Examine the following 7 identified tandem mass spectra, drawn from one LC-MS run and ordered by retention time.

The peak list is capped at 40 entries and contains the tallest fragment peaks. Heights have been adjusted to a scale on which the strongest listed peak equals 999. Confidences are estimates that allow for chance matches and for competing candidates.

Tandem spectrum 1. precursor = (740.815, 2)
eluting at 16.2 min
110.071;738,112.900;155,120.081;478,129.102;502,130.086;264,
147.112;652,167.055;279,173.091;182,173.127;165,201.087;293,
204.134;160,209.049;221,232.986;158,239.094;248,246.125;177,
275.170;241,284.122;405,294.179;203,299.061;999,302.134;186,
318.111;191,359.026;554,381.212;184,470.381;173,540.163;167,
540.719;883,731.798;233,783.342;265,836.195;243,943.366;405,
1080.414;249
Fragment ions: 540.719 is y9 2+; 110.071 is imm. H; 147.112 is y1; 129.102 is y1-H2O; 120.081 is imm. F; 284.122 is b3-H2O; 943.366 is y8; 201.087 is b2; 783.342 is y7; 130.086 is y1-NH3; 294.179 is y2; 302.134 is b3; 381.212 is y3; 173.091 is a2
Best hit: EATVHC(cam)AC(cam)GNSFK (99%)
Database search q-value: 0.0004
Taxon: Nitrospira moscoviensis

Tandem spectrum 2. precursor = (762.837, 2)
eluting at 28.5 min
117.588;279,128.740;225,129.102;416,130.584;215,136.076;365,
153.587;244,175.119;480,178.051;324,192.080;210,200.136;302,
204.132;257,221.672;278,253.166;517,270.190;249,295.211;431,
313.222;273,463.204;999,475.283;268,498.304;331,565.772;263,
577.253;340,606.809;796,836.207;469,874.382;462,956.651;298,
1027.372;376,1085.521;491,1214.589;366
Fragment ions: 463.204 is y4; 253.166 is b2-NH3; 175.119 is y1; 1027.372 is y9; 498.304 is b4; 270.190 is b2
Best hit: LRVEGMTC(cam)DGC(cam)AR (90%)
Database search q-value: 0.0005
Taxon: Nitrospira moscoviensis

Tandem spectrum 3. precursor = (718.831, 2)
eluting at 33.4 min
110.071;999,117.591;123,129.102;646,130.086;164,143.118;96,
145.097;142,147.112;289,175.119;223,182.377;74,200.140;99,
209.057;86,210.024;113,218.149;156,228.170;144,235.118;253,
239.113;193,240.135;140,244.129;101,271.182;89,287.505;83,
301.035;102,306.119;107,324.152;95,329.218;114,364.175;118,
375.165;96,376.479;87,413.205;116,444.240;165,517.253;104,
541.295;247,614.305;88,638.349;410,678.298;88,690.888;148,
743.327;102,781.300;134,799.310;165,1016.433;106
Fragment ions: 110.071 is imm. H; 129.102 is y1-H2O; 638.349 is y6; 147.112 is y1; 541.295 is y5; 239.113 is b2; 444.240 is y4; 799.310 is b6; 130.086 is y1-NH3; 218.149 is y2; 781.300 is b6-H2O; 200.140 is y2-H2O; 324.152 is int. PPE
Best hit: HTEMNWPPPEAK (99%)
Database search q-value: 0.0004
Taxon: Nitrospira moscoviensis

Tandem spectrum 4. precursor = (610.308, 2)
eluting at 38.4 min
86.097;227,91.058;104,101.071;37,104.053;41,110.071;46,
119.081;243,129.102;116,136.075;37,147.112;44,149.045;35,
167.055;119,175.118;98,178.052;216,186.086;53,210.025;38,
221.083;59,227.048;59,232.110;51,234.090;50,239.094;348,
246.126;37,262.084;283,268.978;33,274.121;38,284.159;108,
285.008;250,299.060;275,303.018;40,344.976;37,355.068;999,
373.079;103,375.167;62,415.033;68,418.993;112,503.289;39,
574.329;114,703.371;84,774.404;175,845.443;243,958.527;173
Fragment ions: 262.084 is b2; 845.443 is y9; 86.097 is imm. L/I; 774.404 is y8; 958.527 is y10; 574.329 is y6; 175.118 is y1; 703.371 is y7; 375.167 is b3; 234.090 is a2; 503.289 is y5
Best hit: TC(cam)LAAEAATVGR (99%)
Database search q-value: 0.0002
Taxon: Nitrospira moscoviensis

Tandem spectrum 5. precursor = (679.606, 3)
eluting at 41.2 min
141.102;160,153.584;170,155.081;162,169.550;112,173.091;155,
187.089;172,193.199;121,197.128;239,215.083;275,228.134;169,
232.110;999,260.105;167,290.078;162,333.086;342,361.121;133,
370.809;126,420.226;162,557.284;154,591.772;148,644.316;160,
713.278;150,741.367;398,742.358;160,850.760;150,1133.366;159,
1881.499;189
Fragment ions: 232.110 is a2; 741.367 is y6; 333.086 is int. GC(cam)D; 260.105 is b2; 420.226 is y3; 644.316 is y5; 557.284 is y4
Best hit: C(cam)VGC(cam)DLC(cam)EAAC(cam)PSHC(cam)IK (90%)
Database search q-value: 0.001
Taxon: Nitrospira moscoviensis

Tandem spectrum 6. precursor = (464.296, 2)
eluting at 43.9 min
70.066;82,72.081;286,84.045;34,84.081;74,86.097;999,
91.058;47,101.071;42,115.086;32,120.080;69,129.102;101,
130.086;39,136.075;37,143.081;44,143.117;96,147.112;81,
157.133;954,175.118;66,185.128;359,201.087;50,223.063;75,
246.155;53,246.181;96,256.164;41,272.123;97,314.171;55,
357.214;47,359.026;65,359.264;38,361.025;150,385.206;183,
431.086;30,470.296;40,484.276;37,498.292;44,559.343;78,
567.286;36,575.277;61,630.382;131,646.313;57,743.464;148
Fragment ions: 86.097 is imm. L/I; 157.133 is a2; 185.128 is b2; 72.081 is imm. V; 385.206 is int. LAAE; 743.464 is y7; 630.382 is y6; 129.102 is y1-H2O; 272.123 is int. AAE; 246.181 is y2; 147.112 is y1; 559.343 is y5; 84.081 is imm. K-NH3; 314.171 is int. AEI; 201.087 is int. AE; 143.081 is int. AA; 256.164 is int. LAA; 470.296 is y4-H2O; 130.086 is y1-NH3; 359.264 is y3; 84.045 is imm. E-H2O; 115.086 is int. AA-CO
Best hit: AILAAEIVK (99%)
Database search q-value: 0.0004
Taxon: Nitrospira moscoviensis

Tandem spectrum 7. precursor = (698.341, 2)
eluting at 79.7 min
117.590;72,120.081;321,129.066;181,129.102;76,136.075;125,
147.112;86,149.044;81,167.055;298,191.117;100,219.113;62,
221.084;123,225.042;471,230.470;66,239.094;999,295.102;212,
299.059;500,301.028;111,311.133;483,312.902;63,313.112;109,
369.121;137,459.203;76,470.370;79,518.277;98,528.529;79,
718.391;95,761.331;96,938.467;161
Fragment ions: 311.133 is b3; 120.081 is imm. F; 938.467 is y8; 136.075 is imm. Y; 518.277 is y4; 761.331 is b7-H2O; 718.391 is y6; 147.112 is y1; 459.203 is int. TVEE; 129.102 is y1-H2O
Best hit: (pyro)-QQAFGYTVEELK (90%)
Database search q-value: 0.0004
Taxon: Nitrospira moscoviensis

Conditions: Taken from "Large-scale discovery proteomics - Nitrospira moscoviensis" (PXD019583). Sample source (organism): Nitrospira moscoviensis. Sample conditions: run type: fraction series; strain: M-1; genome: NZ_CP011801.1; material: cells; medium: NOB mineral salts medium with nitrite; setting: membrane bioreactor, steady state; extract: soluble protein fraction, high pH reversed-phase fractionated; fraction: high pH fraction 3. Protease: trypsin. What were the spectra measured on? Q Exactive.